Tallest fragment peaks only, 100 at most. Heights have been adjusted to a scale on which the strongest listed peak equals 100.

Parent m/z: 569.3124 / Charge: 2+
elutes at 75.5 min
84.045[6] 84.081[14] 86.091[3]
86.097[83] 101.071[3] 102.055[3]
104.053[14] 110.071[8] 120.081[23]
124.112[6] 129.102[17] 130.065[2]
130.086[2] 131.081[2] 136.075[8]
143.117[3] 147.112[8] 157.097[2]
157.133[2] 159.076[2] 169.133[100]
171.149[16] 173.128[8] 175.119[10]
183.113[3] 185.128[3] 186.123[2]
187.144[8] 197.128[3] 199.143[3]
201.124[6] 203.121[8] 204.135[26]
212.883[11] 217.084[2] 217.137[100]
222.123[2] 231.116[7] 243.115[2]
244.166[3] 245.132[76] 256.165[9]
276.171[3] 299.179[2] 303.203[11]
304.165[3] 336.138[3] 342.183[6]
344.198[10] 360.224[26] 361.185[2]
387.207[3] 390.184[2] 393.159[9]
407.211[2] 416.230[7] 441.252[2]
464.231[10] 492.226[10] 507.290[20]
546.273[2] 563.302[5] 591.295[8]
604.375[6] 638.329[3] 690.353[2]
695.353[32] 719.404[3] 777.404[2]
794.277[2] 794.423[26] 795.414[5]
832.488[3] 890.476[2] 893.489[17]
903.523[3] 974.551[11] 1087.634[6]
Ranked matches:
#1 LMVVGMFGVGK - 99%
Calculated monoisotopic mass: 1136.6086 Da
Mass error: +1.4 ppm
Matched intensity: 65%
Bonds covered: 9 of 10
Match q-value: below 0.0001
Annotation:
147.11: y1
204.14: y2
303.20: y3
360.22: y4
507.29: y5
638.33: y6
695.35: y7
794.42: y8
893.49: y9
245.13: b2
344.20: b3
129.10: y1-H2O
130.09: y1-NH3
186.12: y2-H2O
777.40: y8-NH3
217.14: a2
157.10: int(VG)
171.15: int(VV-CO)
199.14: int(VV)
203.12: int(MV-CO)
231.12: int(MV)
256.17: int(VVG)
304.17: int(FGV)
336.14: int(GMF)
361.19: int(FGVG)
387.21: int(MVVG)
393.16: int(GMFG)
84.08: imm. K-NH3
86.10: imm. L/I
104.05: imm. M
120.08: imm. F

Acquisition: The sample was prepared from Dreissena polymorpha. Cleavage enzyme: trypsin. The experiment used Q Exactive HF as its mass spectrometer.